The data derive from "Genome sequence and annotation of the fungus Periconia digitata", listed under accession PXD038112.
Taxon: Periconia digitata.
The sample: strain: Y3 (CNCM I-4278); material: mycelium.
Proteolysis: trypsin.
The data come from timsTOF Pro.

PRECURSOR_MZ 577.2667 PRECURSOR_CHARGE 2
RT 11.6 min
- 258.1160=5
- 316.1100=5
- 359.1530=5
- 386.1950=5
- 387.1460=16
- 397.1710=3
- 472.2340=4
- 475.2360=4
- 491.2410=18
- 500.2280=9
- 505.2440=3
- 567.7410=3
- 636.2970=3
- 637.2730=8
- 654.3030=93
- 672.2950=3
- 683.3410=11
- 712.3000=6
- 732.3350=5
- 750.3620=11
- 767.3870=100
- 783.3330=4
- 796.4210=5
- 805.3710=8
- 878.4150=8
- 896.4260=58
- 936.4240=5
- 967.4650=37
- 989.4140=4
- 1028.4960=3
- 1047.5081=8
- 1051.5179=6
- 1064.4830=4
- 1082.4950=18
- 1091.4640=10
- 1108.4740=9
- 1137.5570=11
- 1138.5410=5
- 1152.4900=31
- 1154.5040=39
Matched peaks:
y4+ 491.24
y5+ +Y 654.30
y6+ +L 767.39
y7+ +E 896.43
y8+ +A 967.47
y9+ +D 1082.50
b4+ 387.15
b5+ +L 500.23
y3-H2O+ 386.20
y5-H2O+ 636.30
y5-NH3+ 637.27
y6-NH3+ 750.36
y7-H2O+ 878.42
y8-H2O++ 475.24
y9-H2O+ 1064.48
b9-H2O+ 989.41
a4+ 359.15
a5+ 472.23
int DAE 316.11
Candidate sequences:
1. ADAELYSEQK (confidence 0.99)
Monoisotopic mass: 1152.5299 Da; Error: -9.6 ppm; Matched intensity: 69%; Cleavages seen: 6 of 9; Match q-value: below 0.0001; Protein: Band 7 domain-containing protein (PDIGIT_LOCUS8329, A0A9W4UFZ6); Protein positions: 309-318; Taxon: Periconia digitata; Precursor neutral mass: 1152.519 Da; Stretches of unproven order: S7-K10